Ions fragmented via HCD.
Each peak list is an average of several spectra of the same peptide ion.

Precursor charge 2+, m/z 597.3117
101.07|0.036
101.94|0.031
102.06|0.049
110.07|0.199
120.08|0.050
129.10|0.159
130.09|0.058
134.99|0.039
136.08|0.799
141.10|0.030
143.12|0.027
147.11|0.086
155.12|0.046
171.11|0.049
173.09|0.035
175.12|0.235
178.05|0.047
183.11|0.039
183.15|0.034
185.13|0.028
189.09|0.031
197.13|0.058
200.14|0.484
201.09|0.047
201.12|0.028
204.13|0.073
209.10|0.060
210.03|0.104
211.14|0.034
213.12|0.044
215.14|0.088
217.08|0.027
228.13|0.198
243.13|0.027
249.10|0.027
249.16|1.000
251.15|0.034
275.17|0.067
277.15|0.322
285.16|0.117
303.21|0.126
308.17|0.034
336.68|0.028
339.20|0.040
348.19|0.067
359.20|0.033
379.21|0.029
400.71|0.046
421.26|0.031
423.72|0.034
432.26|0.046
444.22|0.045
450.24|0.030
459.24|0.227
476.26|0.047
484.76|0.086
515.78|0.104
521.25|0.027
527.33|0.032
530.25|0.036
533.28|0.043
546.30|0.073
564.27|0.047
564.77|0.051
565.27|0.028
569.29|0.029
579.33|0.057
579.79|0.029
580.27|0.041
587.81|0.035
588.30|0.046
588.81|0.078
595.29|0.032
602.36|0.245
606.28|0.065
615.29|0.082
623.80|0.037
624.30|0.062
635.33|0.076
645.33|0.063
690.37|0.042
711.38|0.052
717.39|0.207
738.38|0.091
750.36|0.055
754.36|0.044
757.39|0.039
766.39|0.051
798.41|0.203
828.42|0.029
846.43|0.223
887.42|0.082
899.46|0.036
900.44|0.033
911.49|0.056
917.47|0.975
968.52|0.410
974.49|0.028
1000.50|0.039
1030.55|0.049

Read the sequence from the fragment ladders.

A neutral mass of 1192.609 Da follows from the precursor at m/z 597.3117 with charge 2+.

y ions read from the C-terminal end; the starting point is water plus a proton (19.018):
y1 175.12: +156.10 = R
y2 303.21: +128.09 = K
y3 432.26: +129.05 = E
y5 602.36: +170.10 = a gap that fits A + V, or G + L/I (order open)
y6 717.39: +115.03 = D
y7 846.43: +129.04 = E
y8 917.47: +71.04 = A
y9 1030.55: +113.08 = L/I
Gap between the last y ion and the whole peptide (MH+): 163.07 = Y

Start at 1.007 (a proton) and follow the b series from the N-terminus:
b2 277.15: +276.14 = a gap that fits L/I + Y (order open)
b3 348.19: +71.04 = A

Combined: YLAED[170.10]EKR. These steps give only the mass of each gap. Read L as L or I.

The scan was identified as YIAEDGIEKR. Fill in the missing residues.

Gap 170.10 -> GI (170.106)
Peptide mass: 1192.609 Da (calculated).

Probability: 99%
Annotated peaks:
| m/z | ion |
|---|---|
| 102.06 | imm E |
| 136.08 | imm Y |
| 143.12 | internal GI-CO |
| 171.11 | internal GI |
| 173.09 | internal AE-CO |
| 175.12 | y1+ |
| 185.13 | internal IA |
| 201.09 | internal AE |
| 215.14 | internal IE-CO |
| 243.13 | internal IE |
| 249.16 | a2+ |
| 277.15 | b2+ |
| 303.21 | y2+ |
| 348.19 | b3+ |
| 359.20 | y6++ |
| 423.72 | y7++ |
| 432.26 | y3+ |
| 459.24 | y8++ |
| 515.78 | y9++ |
| 527.33 | y4-H2O+ |
| 588.30 | p-H2O++ |
| 602.36 | y5+ |
| 717.39 | y6+ |
| 828.42 | y7-H2O+ |
| 846.43 | y7+ |
| 899.46 | y8-H2O+ |
| 900.44 | y8-NH3+ |
| 917.47 | y8+ |
| 1030.55 | y9+ |